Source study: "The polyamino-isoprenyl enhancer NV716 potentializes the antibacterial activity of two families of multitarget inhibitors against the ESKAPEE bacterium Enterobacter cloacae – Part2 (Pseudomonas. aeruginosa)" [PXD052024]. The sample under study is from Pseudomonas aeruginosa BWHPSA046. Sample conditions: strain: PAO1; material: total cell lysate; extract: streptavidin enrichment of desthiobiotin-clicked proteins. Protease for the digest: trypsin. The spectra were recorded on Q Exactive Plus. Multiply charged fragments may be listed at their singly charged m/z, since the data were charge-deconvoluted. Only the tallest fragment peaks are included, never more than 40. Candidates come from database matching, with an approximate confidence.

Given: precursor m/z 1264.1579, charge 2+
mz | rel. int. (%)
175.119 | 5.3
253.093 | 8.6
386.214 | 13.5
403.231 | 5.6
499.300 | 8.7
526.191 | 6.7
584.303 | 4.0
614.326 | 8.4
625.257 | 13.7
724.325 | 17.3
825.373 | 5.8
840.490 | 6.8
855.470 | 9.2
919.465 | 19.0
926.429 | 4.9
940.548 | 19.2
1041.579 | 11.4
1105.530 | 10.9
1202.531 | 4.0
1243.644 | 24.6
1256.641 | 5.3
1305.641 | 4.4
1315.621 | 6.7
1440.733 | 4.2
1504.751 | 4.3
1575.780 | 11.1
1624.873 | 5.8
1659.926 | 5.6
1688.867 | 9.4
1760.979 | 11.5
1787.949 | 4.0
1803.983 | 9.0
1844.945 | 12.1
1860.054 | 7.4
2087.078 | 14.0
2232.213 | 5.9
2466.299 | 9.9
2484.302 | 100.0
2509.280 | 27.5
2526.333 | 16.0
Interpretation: VNIGEAVGVIAAQSIGEPGTQLTM(+15.99)R - 0.85 or other - 0.15
Elemental formula: C107H183N31O37S | Monoisotopic mass: 2526.3112 Da | Precursor mass error: -3.9 ppm | Share of listed intensity explained: 21% | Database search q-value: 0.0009 | Observed mass: 2526.301 Da | Order not shown by the fragments: V1-A6, A12-Q13, S14-I15, G16-E17, P18-M24
Ions assigned: 175.119: y1; 919.465: y8; 1105.530: y10; 1305.641: y12; 1504.751: y14; 1575.780: y15; 1688.867: y16; 1787.949: y17; 1844.945: y18; 584.303: b6; 855.470: y8-CH4SO; 1624.873: y16-CH4SO